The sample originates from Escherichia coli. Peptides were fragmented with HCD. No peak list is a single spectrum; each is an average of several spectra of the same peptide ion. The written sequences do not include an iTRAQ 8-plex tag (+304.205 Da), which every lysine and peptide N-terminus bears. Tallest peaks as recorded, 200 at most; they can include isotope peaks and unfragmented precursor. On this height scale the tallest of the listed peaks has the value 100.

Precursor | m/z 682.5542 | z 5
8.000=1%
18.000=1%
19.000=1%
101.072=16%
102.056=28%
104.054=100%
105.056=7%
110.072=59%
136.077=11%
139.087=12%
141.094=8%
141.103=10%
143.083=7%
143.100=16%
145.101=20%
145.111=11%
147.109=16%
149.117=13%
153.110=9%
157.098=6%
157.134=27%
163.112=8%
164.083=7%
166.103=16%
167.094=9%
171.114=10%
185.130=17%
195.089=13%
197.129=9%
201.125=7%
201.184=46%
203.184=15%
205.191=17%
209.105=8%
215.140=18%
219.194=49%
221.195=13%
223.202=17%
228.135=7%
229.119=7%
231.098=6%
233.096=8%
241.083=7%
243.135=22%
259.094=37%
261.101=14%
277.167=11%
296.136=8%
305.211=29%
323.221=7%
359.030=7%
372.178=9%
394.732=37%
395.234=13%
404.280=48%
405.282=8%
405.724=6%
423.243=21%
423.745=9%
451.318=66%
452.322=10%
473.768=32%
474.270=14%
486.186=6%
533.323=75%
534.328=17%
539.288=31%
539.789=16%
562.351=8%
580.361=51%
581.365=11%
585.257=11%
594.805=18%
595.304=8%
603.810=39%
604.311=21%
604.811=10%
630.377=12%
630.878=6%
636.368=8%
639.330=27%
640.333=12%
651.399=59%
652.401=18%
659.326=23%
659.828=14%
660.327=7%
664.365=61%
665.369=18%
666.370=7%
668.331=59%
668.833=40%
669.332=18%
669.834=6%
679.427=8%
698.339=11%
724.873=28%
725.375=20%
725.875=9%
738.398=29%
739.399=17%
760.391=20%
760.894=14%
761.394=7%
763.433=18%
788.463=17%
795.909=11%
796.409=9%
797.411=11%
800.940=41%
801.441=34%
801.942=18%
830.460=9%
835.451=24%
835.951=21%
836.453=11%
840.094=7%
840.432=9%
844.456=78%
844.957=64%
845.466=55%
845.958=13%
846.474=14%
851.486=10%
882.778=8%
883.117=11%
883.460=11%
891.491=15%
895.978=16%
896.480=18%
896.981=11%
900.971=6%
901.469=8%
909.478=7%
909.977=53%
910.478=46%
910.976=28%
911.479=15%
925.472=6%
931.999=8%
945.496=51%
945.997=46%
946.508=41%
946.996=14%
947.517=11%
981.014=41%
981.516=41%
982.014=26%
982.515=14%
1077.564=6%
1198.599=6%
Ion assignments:
* 451.318 = y(1)
* 580.361 = y(2)
* 651.399 = y(3)
* 788.463 = y(4)
* 394.732 = y(4)++
* 423.243 = y(5)++
* 473.768 = y(6)++
* 1077.564 = y(7)
* 539.288 = y(7)++
* 603.810 = y(8)++
* 668.331 = y(9)++
* 724.873 = y(10)++
* 760.391 = y(11)++
* 795.909 = y(12)++
* 840.094 = y(20)+++
* 882.778 = y(21)+++
* 404.280 = b(1)
* 533.323 = b(2)
* 664.365 = b(3)
* 763.433 = b(4)
* 891.491 = b(5)
* 630.377 = b(8)++
* 800.940 = b(11)++
* 844.456 = b(12)++
* 909.977 = b(13)++
* 945.496 = b(14)++
* 981.014 = b(15)++
* 562.351 = y(2)-H2O
* 594.805 = y(8)-H2O++
* 659.326 = y(9)-H2O++
* 835.451 = b(12)-H2O++
* 900.971 = b(13)-H2O++
* 901.469 = b(13)-NH3++
* 636.368 = a(3)
* 143.083 = int AA
* 157.134 = int AL-CO
* 167.094 = int GH-CO
* 185.130 = int AL
* 195.089 = int GH
* 209.105 = int HA
* 215.140 = int LE-CO
* 228.135 = int VQ
* 231.098 = int EE-CO
* 233.096 = int MT
* 241.083 = int EE-H2O
* 243.135 = int LE
* 259.094 = int EE
* 296.136 = int TGH
* 372.178 = int LEE
* 101.072 = Q immonium
* 102.056 = E immonium
* 104.054 = M immonium
* 110.072 = H immonium
* 305.211 = cleaved tag
* 105.056 = M immonium isotope
* 395.234 = y(4)++ isotope
* 405.282 = b(1) isotope
* 423.745 = y(5)++ isotope
* 452.322 = y(1) isotope
* 474.270 = y(6)++ isotope
* 534.328 = b(2) isotope
* 539.789 = y(7)++ isotope
* 581.365 = y(2) isotope
* 595.304 = y(8)-H2O++ isotope
* 604.311 = y(8)++ isotope
* 604.811 = y(8)++ 2nd isotope
* 630.878 = b(8)++ isotope
* 652.401 = y(3) isotope
* 659.828 = y(9)-H2O++ isotope
* 660.327 = y(9)-H2O++ 2nd isotope
* 665.369 = b(3) isotope
* 666.370 = b(3) 2nd isotope
* 668.833 = y(9)++ isotope
* 669.332 = y(9)++ 2nd isotope
* 669.834 = y(9)++ 3rd isotope
* 725.375 = y(10)++ isotope
* 725.875 = y(10)++ 2nd isotope
* 760.894 = y(11)++ isotope
* 761.394 = y(11)++ 2nd isotope
* 796.409 = y(12)++ isotope
* 801.441 = b(11)++ isotope
* 801.942 = b(11)++ 2nd isotope
* 835.951 = b(12)-H2O++ isotope
* 836.453 = b(12)-H2O++ 2nd isotope
* 840.432 = y(20)+++ isotope
* 844.957 = b(12)++ isotope
* 845.466 = b(12)++ 2nd isotope
* 845.958 = b(12)++ 3rd isotope
* 883.117 = y(21)+++ isotope
* 883.460 = y(21)+++ 2nd isotope
* 910.478 = b(13)++ isotope
* 910.976 = b(13)++ 2nd isotope
* 911.479 = b(13)++ 3rd isotope
* 945.997 = b(14)++ isotope
* 946.508 = b(14)++ 2nd isotope
* 946.996 = b(14)++ 3rd isotope
* 981.516 = b(15)++ isotope
* 982.014 = b(15)++ 2nd isotope
* 982.515 = b(15)++ 3rd isotope
Top hit: VEMVQIVRPEDSMAALEEMTGHAEK
Reliability: almost certain
PTMs: only the fixed ones | Formula: C131[13C]14H242N38[15N]2O47S3 | Monoisotopic mass: 3407.7349 Da | Intensity explained: 79% | Residues the ladder does not order: I6-R8, P9-D11